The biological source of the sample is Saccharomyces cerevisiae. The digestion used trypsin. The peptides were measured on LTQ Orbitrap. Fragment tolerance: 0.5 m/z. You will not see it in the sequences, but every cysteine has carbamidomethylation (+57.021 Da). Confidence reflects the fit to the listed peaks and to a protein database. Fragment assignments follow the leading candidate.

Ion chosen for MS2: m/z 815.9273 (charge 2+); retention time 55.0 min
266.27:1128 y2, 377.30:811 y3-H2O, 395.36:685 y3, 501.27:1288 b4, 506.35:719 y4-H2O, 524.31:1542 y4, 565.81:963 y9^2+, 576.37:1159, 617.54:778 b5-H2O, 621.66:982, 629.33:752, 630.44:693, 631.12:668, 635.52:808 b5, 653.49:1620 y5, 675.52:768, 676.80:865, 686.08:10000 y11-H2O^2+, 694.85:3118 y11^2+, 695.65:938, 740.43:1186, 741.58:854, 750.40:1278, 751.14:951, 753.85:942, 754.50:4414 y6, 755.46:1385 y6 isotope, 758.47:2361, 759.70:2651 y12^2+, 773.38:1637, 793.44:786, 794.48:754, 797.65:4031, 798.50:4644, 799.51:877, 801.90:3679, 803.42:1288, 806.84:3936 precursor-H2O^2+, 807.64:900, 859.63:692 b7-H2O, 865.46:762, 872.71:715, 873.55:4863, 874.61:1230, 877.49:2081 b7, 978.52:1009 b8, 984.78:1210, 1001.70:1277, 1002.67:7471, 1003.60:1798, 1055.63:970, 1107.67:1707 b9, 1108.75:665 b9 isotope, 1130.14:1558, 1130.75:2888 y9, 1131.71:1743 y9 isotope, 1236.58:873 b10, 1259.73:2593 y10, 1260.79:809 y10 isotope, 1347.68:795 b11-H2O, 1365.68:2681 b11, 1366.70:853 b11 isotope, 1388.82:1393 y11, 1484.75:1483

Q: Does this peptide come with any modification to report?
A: Yes, it carries a heavy SILAC label on K5 and a heavy SILAC label on K13.

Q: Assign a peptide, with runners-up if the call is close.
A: IEEEK(+6.02)ELTEEELK(+6.02) (prob. 0.98)

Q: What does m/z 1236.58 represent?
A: Identity of m/z 1236.58: b10 - the first 10 residues (IEEEKELTEE), charge 1+.